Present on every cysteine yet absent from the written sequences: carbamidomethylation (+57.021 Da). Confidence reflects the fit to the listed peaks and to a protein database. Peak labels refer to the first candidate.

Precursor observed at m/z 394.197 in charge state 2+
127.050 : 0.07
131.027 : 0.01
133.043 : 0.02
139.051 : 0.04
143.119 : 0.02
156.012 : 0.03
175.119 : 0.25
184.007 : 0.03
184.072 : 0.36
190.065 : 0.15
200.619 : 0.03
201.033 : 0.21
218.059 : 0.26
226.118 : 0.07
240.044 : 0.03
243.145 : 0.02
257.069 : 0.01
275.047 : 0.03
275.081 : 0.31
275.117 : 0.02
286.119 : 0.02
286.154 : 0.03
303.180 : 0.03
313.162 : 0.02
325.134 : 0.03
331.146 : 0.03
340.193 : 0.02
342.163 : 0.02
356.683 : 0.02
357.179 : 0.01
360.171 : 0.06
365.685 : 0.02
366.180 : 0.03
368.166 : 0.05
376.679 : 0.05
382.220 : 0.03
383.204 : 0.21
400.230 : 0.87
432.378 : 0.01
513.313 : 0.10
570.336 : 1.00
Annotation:
ion	m/z
y2 +NR(me)	303.18
y3 +P	400.23
y4 +I	513.31
y5 +G	570.34
y6^2+ +C	365.69
b2 +GC	218.06
b3 +G	275.08
y2-NH3	286.15
y3-H2O	382.22
y3-NH3	383.20
b3-H2O	257.07
a2	190.07
internal CGI	331.15
immonium C(cam)	133.04
Likeliest peptide: GCGIPNR(me), fair

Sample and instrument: Proteolysis: trypsin. The spectra were recorded on Q Exactive HF.